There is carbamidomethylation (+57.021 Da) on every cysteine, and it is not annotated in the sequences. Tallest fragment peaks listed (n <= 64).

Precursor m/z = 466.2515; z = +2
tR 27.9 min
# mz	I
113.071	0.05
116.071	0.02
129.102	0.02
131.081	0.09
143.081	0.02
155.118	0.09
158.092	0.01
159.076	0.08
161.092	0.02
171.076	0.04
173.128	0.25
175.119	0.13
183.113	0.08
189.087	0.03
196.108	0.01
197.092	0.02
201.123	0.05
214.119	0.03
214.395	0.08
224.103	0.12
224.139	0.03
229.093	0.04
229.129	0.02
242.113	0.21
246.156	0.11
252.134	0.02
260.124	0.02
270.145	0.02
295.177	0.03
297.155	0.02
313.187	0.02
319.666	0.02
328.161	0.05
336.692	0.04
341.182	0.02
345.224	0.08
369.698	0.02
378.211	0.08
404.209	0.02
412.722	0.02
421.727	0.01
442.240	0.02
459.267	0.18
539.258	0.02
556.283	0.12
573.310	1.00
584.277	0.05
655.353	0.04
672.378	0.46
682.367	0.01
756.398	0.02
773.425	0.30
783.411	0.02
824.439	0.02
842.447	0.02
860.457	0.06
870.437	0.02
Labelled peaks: 573.31 y5, 672.38 y6, 773.43 y7, 173.13 int(TV-CO), 242.11 b3-H2O, 459.27 y4, 175.12 y1, 556.28 y5-NH3, 246.16 y2, 131.08 a2, 345.22 y3, 378.21 y7-H2O 2+, 183.11 int(TV-H2O), 159.08 b2, 860.46 y8, 328.16 int(VNN), 201.12 int(TV), 229.09 int(NN), 336.69 y6 2+, 171.08 int(ST-H2O), 655.35 y6-NH3, 189.09 int(ST), 214.12 int(VN), 341.18 b4-H2O, 260.12 b3, 842.45 y8-H2O, 161.09 int(ST-CO), 756.40 y7-NH3, 229.13 y2-NH3, 442.24 y4-NH3, 421.73 y8-H2O 2+, 158.09 y1-NH3
Proposed peptides: {"ASTVNNVAR": 0.99}
PTMs: none
Precursor mass error: +0.2 ppm
Matched intensity: 82%
Stretches of unproven order: none

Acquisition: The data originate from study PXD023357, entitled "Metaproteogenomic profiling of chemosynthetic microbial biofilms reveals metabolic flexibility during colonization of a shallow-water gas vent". Sample conditions: organism: microbial mat metagenome (Epsilon- and Gammaproteobacteria); material: filamentous microbial biofilm; setting: shallow-water marine gas vent, about 3 m depth; extract: total protein, Laemmli buffer and urea, in-gel trypsin digest; method: label-free nanoLC-MS/MS, C18, Q Exactive HF, data-dependent acquisition. enzyme=trypsin.